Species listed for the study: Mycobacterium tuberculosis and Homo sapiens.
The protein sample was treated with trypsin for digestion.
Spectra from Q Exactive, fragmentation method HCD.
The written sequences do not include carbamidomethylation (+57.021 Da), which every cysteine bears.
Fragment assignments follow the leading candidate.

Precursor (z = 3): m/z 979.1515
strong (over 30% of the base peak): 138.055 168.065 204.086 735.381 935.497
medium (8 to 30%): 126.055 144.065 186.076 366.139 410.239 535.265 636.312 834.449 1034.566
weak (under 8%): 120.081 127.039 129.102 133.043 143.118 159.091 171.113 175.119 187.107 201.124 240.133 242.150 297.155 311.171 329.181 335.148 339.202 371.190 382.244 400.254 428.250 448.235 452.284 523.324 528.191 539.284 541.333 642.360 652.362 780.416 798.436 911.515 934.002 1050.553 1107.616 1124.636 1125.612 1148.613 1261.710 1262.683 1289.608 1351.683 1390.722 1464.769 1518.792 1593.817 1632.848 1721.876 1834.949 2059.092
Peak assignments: -
Candidate peptides: unidentified